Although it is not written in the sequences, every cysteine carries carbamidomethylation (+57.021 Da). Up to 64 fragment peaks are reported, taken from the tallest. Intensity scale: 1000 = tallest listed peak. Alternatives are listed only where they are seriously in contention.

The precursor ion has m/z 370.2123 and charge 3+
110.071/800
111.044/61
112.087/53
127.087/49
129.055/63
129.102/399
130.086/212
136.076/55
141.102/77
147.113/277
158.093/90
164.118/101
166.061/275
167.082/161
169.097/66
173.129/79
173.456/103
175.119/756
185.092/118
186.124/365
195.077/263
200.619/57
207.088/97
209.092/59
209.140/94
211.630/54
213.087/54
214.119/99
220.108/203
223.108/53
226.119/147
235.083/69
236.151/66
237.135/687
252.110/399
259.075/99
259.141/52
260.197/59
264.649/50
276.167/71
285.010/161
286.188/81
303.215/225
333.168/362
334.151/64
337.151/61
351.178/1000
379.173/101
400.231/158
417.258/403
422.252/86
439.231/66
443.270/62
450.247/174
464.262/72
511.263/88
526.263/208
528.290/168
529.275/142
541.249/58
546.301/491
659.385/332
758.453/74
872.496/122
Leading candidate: VHNVLENKR
Match confidence: firm, 99%
Other candidates: none
Theoretical neutral mass: 1107.6149 Da | Error: +0.2 ppm | Intensity explained: 64% | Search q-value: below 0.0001 | From protein: Dihydropteroate synthase (folP, D5RF44) | Location: 254-262 | Species: Fusobacterium nucleatum | Residues whose order the peaks leave open: V1-H2
Peaks accounted for: 110.071 = H immonium; 112.087 = R-NH3 immonium; 158.093 = y1-NH3; 175.119 = y1; 186.124 = NV-CO internal; 200.619 = y3-NH3^2+; 209.140 = a2; 214.119 = NV internal; 237.135 = b2; 252.110 = HN internal; 264.649 = y4-H2O^2+; 286.188 = y2-NH3; 303.215 = y2; 333.168 = b3-H2O; 334.151 = b3-NH3; 351.178 = b3; 400.231 = y3-NH3; 417.258 = y3; 422.252 = a4; 450.247 = b4; 464.262 = HNVL internal; 528.290 = y4-H2O; 529.275 = y4-NH3; 546.301 = y4; 659.385 = y5; 758.453 = y6; 872.496 = y7

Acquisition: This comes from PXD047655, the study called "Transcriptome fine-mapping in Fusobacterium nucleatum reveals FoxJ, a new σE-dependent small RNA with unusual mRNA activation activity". Material from Fusobacterium nucleatum subsp. nucleatum ATCC 23726 was analysed. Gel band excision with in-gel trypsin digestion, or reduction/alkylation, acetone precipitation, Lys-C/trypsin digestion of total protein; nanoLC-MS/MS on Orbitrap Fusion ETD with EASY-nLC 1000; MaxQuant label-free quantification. Recorded for this sample: strain: ATCC 23726; material: cells; genome: NZ_CP028109.1. Proteins were proteolysed with trypsin. Acquired on Orbitrap Fusion with HCD.